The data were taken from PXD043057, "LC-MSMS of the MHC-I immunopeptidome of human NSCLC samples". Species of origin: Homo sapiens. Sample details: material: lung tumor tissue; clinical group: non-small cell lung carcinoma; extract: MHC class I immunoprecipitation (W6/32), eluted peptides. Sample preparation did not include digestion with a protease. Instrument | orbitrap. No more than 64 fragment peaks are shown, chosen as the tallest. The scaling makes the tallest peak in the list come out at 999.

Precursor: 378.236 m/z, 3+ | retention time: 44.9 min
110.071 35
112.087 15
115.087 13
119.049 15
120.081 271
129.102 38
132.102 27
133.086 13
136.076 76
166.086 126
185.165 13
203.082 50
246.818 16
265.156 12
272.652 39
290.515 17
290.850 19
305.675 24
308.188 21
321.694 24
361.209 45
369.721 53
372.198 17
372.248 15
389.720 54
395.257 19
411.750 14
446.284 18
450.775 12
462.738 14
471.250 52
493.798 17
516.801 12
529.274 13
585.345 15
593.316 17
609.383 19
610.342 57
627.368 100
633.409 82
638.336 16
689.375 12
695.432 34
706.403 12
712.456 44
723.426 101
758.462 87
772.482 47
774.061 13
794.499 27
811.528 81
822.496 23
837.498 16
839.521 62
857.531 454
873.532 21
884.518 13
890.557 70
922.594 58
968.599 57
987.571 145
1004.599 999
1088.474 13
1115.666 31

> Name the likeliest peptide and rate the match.
- KNTRVRLVF (prob. 0.99)

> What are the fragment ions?
166.086,y1
265.156,y2
633.409,y5
395.257,y6 2+
890.557,y7
1004.599,y8
772.482,y6-NH3
873.532,y7-NH3
987.571,y8-NH3
493.798,y8-H2O 2+
369.721,b6-NH3 2+
372.198,internal NTR
112.087,Imm-R-NH3
120.081,Imm-F

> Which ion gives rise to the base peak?
The peak at m/z 1004.599 comes from y8, that is, the last 8 residues (NTRVRLVF), charge 1+.

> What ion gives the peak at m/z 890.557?
m/z 890.557: y7, the last 7 residues (TRVRLVF), charge 1+.

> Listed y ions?
y1, y2, y5, y6, y7 and y8.

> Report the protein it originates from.
Nuclear factor of activated T-cells, cytoplasmic 1 (NFATC1, O95644), residues 556 to 564 (not unique: other genes encoding it, 3).